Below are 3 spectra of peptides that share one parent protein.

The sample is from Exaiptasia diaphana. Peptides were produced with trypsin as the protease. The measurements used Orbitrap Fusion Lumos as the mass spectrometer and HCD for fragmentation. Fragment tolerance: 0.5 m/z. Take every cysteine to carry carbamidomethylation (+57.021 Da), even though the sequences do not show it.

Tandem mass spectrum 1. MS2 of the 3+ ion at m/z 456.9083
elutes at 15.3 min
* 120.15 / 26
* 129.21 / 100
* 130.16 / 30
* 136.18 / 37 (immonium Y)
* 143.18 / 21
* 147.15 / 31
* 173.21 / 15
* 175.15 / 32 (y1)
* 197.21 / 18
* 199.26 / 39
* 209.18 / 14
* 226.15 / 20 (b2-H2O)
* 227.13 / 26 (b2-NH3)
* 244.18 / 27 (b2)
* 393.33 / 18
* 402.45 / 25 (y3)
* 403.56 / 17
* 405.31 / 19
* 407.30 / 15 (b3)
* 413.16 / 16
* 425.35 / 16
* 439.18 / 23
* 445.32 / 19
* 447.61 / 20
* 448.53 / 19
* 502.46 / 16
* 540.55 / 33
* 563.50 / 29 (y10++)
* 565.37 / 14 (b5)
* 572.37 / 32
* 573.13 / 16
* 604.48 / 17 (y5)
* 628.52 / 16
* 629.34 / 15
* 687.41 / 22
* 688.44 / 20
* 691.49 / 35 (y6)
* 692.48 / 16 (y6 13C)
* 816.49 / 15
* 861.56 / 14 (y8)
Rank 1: DKYTGLSSDKVR (prob. 0.99)

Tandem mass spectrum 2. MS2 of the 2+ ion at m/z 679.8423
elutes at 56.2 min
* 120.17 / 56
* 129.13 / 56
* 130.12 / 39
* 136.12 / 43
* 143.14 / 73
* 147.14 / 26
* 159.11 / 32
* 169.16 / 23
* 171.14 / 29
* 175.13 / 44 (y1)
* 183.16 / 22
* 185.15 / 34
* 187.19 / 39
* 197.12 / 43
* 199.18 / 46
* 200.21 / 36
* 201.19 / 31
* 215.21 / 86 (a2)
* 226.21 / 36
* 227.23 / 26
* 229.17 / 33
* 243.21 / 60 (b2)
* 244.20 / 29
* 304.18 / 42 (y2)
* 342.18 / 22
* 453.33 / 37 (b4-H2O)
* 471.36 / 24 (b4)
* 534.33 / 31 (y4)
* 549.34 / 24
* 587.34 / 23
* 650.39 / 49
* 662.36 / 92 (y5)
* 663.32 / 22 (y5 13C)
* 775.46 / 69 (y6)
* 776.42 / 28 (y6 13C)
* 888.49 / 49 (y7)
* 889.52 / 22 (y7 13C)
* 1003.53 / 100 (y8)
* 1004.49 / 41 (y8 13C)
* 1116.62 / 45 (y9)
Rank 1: ELIDLIQDDER (prob. 0.99)

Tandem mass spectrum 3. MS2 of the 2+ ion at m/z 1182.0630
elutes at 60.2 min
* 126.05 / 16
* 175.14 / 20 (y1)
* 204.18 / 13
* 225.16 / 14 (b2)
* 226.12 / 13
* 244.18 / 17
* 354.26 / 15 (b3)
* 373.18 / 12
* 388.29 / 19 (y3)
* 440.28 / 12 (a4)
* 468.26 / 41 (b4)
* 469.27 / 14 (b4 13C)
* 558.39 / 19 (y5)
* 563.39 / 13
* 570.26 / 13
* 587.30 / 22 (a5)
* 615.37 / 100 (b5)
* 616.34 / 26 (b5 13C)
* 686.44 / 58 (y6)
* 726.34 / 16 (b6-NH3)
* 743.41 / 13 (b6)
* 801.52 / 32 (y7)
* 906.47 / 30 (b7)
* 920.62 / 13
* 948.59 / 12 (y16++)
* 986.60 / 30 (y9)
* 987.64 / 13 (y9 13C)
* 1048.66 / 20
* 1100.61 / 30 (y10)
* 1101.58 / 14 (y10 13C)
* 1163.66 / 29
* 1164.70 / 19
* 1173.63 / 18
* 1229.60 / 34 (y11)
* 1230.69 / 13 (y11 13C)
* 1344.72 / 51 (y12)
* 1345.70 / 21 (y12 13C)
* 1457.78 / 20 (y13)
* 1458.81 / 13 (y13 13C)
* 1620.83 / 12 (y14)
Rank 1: (pyro)-QLENFQYIDENGKDQGINVR (prob. 0.99)

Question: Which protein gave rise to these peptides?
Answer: ENTH domain-containing protein (A0A913Y584).

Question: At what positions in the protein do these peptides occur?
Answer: QLENFQYIDENGKDQGINVR (107-126), ELIDLIQDDER (131-141), DKYTGLSSDKVR (154-165).

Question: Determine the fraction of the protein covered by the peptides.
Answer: That is 43 of 658 residues, so 7%.